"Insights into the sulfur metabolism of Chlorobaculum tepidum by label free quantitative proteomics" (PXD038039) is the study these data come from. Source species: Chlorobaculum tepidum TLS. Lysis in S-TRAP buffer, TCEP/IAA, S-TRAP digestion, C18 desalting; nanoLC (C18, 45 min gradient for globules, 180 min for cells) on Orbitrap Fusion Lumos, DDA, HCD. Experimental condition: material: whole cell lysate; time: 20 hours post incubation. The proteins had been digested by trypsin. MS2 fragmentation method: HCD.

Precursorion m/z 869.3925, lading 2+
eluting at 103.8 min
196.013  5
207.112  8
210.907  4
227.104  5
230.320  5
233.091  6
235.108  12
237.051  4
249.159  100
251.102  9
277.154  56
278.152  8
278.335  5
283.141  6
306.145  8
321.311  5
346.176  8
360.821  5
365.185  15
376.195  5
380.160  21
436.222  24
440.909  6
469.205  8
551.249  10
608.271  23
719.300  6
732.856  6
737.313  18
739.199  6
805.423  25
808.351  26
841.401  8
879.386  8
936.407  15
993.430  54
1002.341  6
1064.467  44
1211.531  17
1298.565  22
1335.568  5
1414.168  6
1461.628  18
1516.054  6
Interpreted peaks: y2 278.152, y3 365.185, y4 436.222, y5 551.249, y6 608.271, y7 737.313, y8 808.351, y9 879.386, y10 936.407, y11 993.430, y12 1064.467, y13 1211.531, y14 1298.565, y15 1461.628, b2 277.154, y7-H2O 719.300, a2 249.159, int(SF-CO) 207.112, int(YS-H2O) 233.091, int(SF) 235.108, int(YS) 251.102, int(SFA) 306.145, int(YSFA) 469.205
Sequence: YIYSFAGGAAEGDASMK [99%]
PTMs: none | Molecular formula: C77H112N18O26S | Calculated mass: 1736.7716 Da | Error: -0.7 ppm | Intensity explained: 77% | Bond coverage: 14 of 16 | Source protein: Pyruvate, phosphate dikinase (ppd, Q8KBV0) | Location: 16-32 | Protein's organism: Chlorobaculum tepidum | Stretches of unproven order: Y1-I2, M16-K17